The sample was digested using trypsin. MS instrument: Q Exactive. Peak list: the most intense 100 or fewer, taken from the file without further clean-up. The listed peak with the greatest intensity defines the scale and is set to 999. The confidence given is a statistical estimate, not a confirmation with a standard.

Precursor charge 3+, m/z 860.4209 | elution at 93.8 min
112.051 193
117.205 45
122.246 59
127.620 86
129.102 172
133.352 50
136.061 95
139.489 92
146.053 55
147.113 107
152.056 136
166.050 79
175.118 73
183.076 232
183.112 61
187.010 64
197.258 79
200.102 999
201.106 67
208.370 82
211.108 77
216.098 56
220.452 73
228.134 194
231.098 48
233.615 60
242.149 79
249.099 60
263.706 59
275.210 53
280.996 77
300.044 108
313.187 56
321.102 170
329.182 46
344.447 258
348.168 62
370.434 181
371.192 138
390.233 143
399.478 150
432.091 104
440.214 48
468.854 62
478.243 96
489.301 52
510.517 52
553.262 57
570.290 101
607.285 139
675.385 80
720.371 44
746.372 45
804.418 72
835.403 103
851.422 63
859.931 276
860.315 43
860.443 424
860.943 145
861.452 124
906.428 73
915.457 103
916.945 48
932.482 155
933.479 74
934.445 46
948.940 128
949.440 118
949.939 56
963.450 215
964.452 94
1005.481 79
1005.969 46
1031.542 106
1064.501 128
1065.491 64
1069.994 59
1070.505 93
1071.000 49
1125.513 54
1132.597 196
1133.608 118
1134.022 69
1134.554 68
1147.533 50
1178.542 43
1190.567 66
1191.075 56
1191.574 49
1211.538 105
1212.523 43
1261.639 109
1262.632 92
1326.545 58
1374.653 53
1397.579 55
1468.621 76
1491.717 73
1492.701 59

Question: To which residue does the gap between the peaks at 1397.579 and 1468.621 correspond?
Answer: The difference is 71.042, which corresponds to alanine (A), residue mass 71.037.

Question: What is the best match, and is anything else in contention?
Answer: AQLQEIAQTKAADM[Oxidation]TGADIEAMTR
Chance of being right: 99%

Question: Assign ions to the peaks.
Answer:
mz,ion
175.118,y1
478.243,y4
607.285,y5
720.371,y6
835.403,y7
906.428,y8
963.450,y9
1064.501,y10
1211.538,y11
1326.545,y12
1397.579,y13
1468.621,y14
948.940,y18²⁺
1005.481,y19²⁺
1069.994,y20²⁺
1134.022,y21²⁺
1190.567,y22²⁺
200.102,b2
313.187,b3
570.290,b5
1147.533,y11-CH4SO
916.945,y18-CH4SO²⁺
1125.513,y21-NH3²⁺
183.076,b2-NH3
553.262,b5-NH3
371.192,int LQE
201.106,b2 M+1
949.440,y18²⁺ M+1
949.939,y18²⁺ M+2
964.452,y9 M+1
1070.505,y20²⁺ M+1
1071.000,y20²⁺ M+2
1191.075,y22²⁺ M+1
1191.574,y22²⁺ M+2

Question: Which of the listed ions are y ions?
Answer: y1, y4, y5, y6, y7, y8, y9, y10, y11, y12, y13, y14, y18, y19, y20, y21 and y22.

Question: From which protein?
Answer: Large ribosomal subunit protein uL11 (rplK, P0A7J9, Escherichia coli), residues 104 to 127.

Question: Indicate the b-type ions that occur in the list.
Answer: b2, b3 and b5.

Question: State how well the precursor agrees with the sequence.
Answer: m/z calculated: 860.4195. Resulting error: +1.6 ppm.